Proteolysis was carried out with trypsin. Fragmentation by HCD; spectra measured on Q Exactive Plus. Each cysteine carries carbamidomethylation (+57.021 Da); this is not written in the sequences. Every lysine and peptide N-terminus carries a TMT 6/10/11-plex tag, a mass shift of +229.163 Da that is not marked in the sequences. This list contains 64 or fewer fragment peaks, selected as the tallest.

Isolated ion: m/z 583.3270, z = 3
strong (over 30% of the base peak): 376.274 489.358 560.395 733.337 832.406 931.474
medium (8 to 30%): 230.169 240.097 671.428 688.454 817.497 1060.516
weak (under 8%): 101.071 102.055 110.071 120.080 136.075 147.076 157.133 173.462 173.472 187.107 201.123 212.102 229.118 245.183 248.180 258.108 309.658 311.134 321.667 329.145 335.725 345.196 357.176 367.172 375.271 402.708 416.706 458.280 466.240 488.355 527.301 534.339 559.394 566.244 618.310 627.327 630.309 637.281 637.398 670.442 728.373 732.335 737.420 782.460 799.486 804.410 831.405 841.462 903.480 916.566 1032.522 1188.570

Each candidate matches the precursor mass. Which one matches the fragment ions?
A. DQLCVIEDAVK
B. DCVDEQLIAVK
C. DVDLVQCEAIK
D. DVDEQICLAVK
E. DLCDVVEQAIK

Option E. Matches (b and y ions) = 2 for A, 2 for B, 6 for C, 2 for D and 15 for E.

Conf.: 0.99
Assigned peaks: 376.274 is y1 | 489.358 is y2 | 245.183 is y2++ | 560.395 is y3 | 688.454 is y4 | 817.497 is y5 | 916.566 is y6 | 345.196 is b1 | 458.280 is b2 | 618.310 is b3 | 733.337 is b4 | 832.406 is b5 | 931.474 is b6 | 1060.516 is b7 | 1188.570 is b8 | 670.442 is y4-H2O | 671.428 is y4-NH3 | 799.486 is y5-H2O | 804.410 is a5 | 903.480 is a6 | 1032.522 is a7 | 201.123 is internal-VE-CO | 229.118 is internal-VE | 240.097 is internal-EQ-H2O | 258.108 is internal-EQ | 311.134 is internal-EQA-H2O | 329.145 is internal-EQA | 357.176 is internal-VEQ | 101.071 is imm Q | 102.055 is imm E | 230.169 is intact tag